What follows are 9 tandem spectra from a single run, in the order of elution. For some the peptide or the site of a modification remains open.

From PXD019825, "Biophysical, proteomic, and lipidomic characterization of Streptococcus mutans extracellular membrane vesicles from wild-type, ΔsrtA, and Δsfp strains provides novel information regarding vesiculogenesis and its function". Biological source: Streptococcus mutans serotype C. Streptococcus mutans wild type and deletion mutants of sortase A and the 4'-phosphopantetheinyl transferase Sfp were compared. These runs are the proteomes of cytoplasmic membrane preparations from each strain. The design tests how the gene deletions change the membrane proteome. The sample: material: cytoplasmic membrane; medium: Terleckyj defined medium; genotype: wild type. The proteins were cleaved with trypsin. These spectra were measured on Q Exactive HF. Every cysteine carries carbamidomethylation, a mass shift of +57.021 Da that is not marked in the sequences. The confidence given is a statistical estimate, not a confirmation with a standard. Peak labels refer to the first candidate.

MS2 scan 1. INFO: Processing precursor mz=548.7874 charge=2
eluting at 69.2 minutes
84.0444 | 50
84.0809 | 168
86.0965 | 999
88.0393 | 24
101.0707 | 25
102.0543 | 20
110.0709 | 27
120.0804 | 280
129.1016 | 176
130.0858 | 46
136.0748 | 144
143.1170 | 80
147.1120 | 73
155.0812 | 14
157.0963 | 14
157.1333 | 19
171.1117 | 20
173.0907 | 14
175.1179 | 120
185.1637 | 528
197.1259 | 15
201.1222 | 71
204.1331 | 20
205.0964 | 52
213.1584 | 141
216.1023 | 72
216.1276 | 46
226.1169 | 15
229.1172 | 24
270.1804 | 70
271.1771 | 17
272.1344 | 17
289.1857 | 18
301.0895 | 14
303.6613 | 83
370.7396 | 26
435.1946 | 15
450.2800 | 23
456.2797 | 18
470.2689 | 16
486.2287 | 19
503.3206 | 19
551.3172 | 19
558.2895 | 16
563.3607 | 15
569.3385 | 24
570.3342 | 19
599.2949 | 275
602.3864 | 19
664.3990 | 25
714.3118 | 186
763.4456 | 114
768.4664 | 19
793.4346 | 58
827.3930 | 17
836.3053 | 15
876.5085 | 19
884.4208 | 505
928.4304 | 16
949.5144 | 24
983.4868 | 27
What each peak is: 86.0965 immonium L/I, 88.0393 immonium D, 120.0804 immonium F, 129.1016 int(VG-CO), 136.0748 immonium Y, 143.1170 int(GI-CO), 157.0963 int(VG), 171.1117 int(GI), 175.1179 y1, 185.1637 a2, 201.1222 int(ID-CO), 213.1584 b2, 229.1172 int(ID), 270.1804 b3, 272.1344 y2-NH3, 435.1946 y3-NH3, 599.2949 y4, 714.3118 y5, 827.3930 y6, 884.4208 y7, 983.4868 y8
Rank 1: LVGIDFYNR
Estimated confidence: fairly confident
Not ruled out: none
Mods: none
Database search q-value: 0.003
Order taken from the database: F6-N8

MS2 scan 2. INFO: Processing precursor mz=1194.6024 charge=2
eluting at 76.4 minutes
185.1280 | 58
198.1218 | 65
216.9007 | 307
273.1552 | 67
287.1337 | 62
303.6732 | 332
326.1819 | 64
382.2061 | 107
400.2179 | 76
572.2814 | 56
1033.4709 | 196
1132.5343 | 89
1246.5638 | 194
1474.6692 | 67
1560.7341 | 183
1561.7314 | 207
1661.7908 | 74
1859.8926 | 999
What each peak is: 185.1280 b2, 273.1552 int(GSK), 287.1337 int(AAGS), 382.2061 b5-H2O, 400.2179 b5, 572.2814 y4, 1033.4709 y8, 1132.5343 y9, 1560.7341 y13, 1561.7314 y13 iso1, 1661.7908 y14, 1859.8926 y16
Rank 1: IAAGSKPTTSQVNVGQFESYFR isolated at M+1
Estimated confidence: fairly confident
Not ruled out: none
Mods: none
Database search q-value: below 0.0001
Organism: Streptococcus mutans
Order taken from the database: I1-A2, A3-S5, P7-T8, S10-N13, G15-E18, S19-R22

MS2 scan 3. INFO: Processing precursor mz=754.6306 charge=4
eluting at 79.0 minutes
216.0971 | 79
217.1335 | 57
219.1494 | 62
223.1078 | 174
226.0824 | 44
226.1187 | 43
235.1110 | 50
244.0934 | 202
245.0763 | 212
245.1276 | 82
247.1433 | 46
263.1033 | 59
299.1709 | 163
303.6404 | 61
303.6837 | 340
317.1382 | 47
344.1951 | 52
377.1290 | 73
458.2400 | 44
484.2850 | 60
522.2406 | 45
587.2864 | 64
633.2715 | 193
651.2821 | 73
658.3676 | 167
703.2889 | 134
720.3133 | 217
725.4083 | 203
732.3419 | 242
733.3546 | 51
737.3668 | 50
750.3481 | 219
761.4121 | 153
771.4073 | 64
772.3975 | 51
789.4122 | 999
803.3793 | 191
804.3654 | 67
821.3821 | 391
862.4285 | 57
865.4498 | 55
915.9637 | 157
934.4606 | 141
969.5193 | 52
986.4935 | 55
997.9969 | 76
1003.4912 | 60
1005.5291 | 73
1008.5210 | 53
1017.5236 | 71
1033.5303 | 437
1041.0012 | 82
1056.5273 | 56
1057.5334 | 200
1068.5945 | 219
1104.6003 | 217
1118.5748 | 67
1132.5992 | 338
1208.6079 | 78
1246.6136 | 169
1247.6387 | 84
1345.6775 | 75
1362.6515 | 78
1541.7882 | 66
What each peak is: 299.1709 int(AQV), 317.1382 b7-H2O++, 484.2850 y4, 633.2715 b7-H2O, 651.2821 b7, 732.3419 b8-H2O, 750.3481 b8, 771.4073 y13++, 803.3793 b9-H2O, 804.3654 b9-NH3, 821.3821 b9, 865.4498 y15++, 915.9637 y16++, 934.4606 b10, 1003.4912 b11-H2O, 1008.5210 y8, 1041.0012 y18++, 1208.6079 y10, 1246.6136 y22++, 1345.6775 y11, 1541.7882 y13
Rank 1: EAGGHAQVAISYTTSPVHTVDYFVHLSK isolated at M+1
Estimated confidence: fairly confident
Not ruled out: none
Mods: none
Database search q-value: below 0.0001
Organism: Streptococcus mutans
Order taken from the database: E1-A6, S11-Y12, T14-S15, P16-V17, T19-V20, D21-V24, H25-K28

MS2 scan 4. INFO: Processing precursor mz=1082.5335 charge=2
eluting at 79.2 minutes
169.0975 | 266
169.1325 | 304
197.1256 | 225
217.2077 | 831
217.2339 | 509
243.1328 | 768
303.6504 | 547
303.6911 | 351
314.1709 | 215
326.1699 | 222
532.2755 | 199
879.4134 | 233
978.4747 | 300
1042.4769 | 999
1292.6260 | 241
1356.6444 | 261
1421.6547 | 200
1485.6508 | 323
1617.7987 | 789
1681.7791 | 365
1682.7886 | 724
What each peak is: 243.1328 b2, 314.1709 b3, 326.1699 int(PVE), 532.2755 y4, 879.4134 y7, 1042.4769 y8, 1356.6444 y11, 1617.7987 y14-CH4SO, 1681.7791 y14, 1682.7886 y14 iso1
Rank 1: IEAPAPVESNIYVM[Oxidation]TVEER isolated at M+1
Estimated confidence: fairly confident
Not ruled out: none
Mods: oxidation on M14
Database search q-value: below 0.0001
Organism: Streptococcus mutans
Order taken from the database: I1-E2, P4-A5, P6-E8, S9-I11, V13-T15, V16-R19

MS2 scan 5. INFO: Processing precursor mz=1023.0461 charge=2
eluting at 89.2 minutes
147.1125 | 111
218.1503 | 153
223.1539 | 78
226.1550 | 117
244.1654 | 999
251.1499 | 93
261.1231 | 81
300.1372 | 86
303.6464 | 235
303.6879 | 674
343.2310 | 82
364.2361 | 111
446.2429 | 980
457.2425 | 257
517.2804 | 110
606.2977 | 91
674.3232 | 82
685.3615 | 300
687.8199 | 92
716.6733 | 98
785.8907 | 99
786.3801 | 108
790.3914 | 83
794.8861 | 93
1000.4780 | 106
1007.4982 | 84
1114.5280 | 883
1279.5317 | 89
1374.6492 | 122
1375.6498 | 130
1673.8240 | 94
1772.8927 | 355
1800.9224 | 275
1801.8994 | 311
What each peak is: 147.1125 y1, 226.1550 y2-H2O, 244.1654 y2, 261.1231 int(PY), 343.2310 y3, 606.2977 b11++, 685.3615 b7, 687.8199 b12++, 785.8907 b14-H2O++, 786.3801 b14-NH3++, 794.8861 b14++, 1000.4780 b9, 1114.5280 b10, 1374.6492 b12, 1375.6498 b12 iso1, 1800.9224 b16
Rank 1: RLGVSGDWENPYITLVPK isolated at M+1
Estimated confidence: confident
Not ruled out: none
Mods: none
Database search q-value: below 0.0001
Organism: Streptococcus mutans
Order taken from the database: R1-D7, W8-E9, I13-T14

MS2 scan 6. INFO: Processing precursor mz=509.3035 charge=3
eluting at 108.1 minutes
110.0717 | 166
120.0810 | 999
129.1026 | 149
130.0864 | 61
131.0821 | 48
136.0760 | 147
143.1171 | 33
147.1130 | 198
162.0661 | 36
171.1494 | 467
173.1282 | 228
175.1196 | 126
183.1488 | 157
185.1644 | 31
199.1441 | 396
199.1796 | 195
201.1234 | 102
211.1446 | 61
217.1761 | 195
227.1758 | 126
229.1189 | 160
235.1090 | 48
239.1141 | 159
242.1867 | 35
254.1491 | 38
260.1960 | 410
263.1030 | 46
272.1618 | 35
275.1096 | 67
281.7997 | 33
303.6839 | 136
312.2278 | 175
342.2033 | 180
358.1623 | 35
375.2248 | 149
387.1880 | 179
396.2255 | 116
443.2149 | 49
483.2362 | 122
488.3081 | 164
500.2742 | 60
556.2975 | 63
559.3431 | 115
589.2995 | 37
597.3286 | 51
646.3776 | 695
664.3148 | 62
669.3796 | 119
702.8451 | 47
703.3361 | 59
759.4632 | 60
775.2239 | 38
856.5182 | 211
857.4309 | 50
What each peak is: 129.1026 y1-H2O, 130.0864 y1-NH3, 147.1130 y1, 171.1494 a2, 173.1282 int(LS-CO), 183.1488 int(PL-CO), 199.1441 b2, 199.1796 int(LL-CO), 201.1234 int(LS), 211.1446 int(PL), 227.1758 int(LL), 229.1189 int(LD), 242.1867 y2-H2O, 254.1491 int(LSA-H2O), 260.1960 y2, 272.1618 int(LSA), 312.2278 b3, 342.2033 int(LLD), 358.1623 int(LDE), 375.2248 y3, 387.1880 int(SALD), 488.3081 y4, 559.3431 y5, 597.3286 int(PLSALD), 646.3776 y6, 669.3796 b6, 759.4632 y7, 856.5182 y8
Rank 1: VVLLDEPLSALDLK isolated at M+1
Estimated confidence: confident
Not ruled out: none
Mods: none
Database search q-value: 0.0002
Organism: Streptococcus mutans
Order taken from the database: L4-E6

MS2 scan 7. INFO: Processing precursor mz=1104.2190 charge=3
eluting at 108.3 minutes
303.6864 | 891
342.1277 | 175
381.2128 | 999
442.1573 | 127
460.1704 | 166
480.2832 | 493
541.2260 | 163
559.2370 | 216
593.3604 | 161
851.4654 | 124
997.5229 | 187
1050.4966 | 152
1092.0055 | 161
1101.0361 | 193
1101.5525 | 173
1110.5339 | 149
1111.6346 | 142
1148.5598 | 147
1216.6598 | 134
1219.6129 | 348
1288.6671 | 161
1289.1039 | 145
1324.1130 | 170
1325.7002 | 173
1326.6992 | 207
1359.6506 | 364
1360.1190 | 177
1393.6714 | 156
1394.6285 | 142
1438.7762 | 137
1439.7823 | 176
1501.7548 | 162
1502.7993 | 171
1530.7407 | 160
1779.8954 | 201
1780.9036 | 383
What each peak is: 342.1277 int(PDE), 381.2128 y3, 442.1573 b5-H2O, 460.1704 b5, 480.2832 y4, 541.2260 b6-H2O, 559.2370 b6, 593.3604 y5, 997.5229 y9, 1050.4966 b20++, 1092.0055 b21-H2O++, 1101.5525 y20++, 1148.5598 b22-H2O++, 1219.6129 y22++, 1324.1130 b25++, 1326.6992 y12, 1359.6506 b26++, 1393.6714 b14, 1439.7823 y13, 1530.7407 b15, 1780.9036 y16
Rank 1: DATDGVQSVHVAVNHPDEIN[Deamidated]TLFDAAIVYAK
Estimated confidence: fairly confident
Not ruled out: none
Mods: deamidation on N20
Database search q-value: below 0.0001
Organism: Streptococcus mutans
Order taken from the database: D1-G5, Q7-V9, H10-V11, A12-N14, P16-E18, T21-L22, F23-A25, Y29-K31

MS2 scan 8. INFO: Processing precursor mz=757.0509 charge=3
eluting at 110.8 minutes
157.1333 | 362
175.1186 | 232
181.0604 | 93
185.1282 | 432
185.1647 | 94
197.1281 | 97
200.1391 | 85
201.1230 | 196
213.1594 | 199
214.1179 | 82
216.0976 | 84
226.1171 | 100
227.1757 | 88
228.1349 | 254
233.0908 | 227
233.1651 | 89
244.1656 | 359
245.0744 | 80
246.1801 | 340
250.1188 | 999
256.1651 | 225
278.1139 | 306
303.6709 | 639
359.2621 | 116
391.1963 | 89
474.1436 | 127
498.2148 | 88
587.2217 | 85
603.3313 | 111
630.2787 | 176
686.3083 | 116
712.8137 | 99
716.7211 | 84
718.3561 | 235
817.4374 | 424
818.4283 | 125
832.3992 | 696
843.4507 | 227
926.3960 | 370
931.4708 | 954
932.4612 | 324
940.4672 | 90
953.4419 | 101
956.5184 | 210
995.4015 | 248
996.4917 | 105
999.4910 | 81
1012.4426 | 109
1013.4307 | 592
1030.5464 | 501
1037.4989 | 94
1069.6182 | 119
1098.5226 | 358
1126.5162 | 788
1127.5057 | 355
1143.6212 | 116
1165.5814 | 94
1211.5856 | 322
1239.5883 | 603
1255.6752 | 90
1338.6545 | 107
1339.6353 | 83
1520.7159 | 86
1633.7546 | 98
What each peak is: 185.1647 int(LV-CO), 200.1391 int(LN-CO), 201.1230 int(SL), 213.1594 int(LV), 214.1179 int(VN), 227.1757 int(LL), 228.1349 int(LN), 245.0744 int(DE), 246.1801 y2, 250.1188 a2, 278.1139 b2, 359.2621 y3, 391.1963 b3, 474.1436 int(NDDE), 603.3313 y5, 718.3561 y6, 832.3992 y7, 926.3960 b8, 931.4708 y8, 995.4015 b9-H2O, 1013.4307 b9, 1030.5464 y9, 1126.5162 b10, 1143.6212 y10, 1239.5883 b11, 1338.6545 b12, 1520.7159 y14-NH3
Rank 1: NYLNNLGDSLLVVNDDEIVK with a sodium ion in place of a proton (+21.982 Da) (unlocalised)
Estimated confidence: fairly confident
Not ruled out: none
Organism: Streptococcus mutans

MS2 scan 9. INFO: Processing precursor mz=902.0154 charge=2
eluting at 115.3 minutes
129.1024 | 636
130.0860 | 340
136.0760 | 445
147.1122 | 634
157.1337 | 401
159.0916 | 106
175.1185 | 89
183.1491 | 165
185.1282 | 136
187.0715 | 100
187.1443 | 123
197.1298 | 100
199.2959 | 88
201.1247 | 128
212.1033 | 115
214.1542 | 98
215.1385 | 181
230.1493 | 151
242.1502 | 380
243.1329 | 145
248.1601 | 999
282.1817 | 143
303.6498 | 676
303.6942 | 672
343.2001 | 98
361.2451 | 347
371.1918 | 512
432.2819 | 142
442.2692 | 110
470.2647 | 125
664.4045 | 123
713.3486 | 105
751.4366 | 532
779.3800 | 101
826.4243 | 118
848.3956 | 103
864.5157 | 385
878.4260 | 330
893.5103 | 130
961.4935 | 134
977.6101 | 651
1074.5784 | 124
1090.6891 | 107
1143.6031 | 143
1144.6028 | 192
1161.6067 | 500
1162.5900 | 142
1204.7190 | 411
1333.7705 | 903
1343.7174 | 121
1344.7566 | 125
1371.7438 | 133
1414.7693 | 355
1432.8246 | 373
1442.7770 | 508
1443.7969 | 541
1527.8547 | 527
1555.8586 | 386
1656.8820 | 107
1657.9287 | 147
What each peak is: nothing assigned
Rank 1: no peptide assigned